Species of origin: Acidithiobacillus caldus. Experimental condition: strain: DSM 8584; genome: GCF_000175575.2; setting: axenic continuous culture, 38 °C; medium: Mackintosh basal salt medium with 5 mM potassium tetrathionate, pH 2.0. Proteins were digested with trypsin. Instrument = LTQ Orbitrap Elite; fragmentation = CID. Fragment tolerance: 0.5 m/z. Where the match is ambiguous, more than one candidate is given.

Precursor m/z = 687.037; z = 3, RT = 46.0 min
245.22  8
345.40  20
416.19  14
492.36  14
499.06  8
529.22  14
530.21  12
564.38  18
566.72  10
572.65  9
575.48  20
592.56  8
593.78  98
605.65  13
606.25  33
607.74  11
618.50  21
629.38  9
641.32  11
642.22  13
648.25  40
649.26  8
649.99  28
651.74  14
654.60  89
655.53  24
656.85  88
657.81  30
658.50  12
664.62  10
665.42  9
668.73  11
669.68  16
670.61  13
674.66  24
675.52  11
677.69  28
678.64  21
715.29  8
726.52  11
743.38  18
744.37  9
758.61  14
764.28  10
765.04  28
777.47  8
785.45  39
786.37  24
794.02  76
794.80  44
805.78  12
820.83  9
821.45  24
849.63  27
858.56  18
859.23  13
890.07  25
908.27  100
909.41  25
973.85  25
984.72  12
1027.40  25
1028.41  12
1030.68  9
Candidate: IMVEPKPYGMKPWQVQK - 90%
Mods: none
Elemental formula: C96H151N23O23S2
Theoretical neutral mass: 2058.0795 Da
Explained intensity: 20%
Backbone bonds with an ion: 5 of 16
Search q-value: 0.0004
Order taken from the database: P5-K11, P12-K17
Peak labels:
245.22  8 [b2]
345.40  20 [?]
416.19  14 [?]
492.36  14 [?]
499.06  8 [?]
529.22  14 [?]
530.21  12 [?]
564.38  18 [?]
566.72  10 [?]
572.65  9 [?]
575.48  20 [?]
592.56  8 [?]
593.78  98 [?]
605.65  13 [?]
606.25  33 [?]
607.74  11 [?]
618.50  21 [?]
629.38  9 [?]
641.32  11 [?]
642.22  13 [?]
648.25  40 [?]
649.26  8 [?]
649.99  28 [?]
651.74  14 [?]
654.60  89 [?]
655.53  24 [?]
656.85  88 [?]
657.81  30 [?]
658.50  12 [?]
664.62  10 [?]
665.42  9 [?]
668.73  11 [?]
669.68  16 [?]
670.61  13 [?]
674.66  24 [?]
675.52  11 [?]
677.69  28 [?]
678.64  21 [?]
715.29  8 [?]
726.52  11 [?]
743.38  18 [?]
744.37  9 [?]
758.61  14 [?]
764.28  10 [?]
765.04  28 [?]
777.47  8 [b7-18]
785.45  39 [y6]
786.37  24 [y6 13C]
794.02  76 [y13(2+)]
794.80  44 [?]
805.78  12 [?]
820.83  9 [?]
821.45  24 [?]
849.63  27 [?]
858.56  18 [y14(2+)]
859.23  13 [?]
890.07  25 [?]
908.27  100 [y15(2+)]
909.41  25 [?]
973.85  25 [y16(2+)]
984.72  12 [?]
1027.40  25 [?]
1028.41  12 [?]
1030.68  9 [?]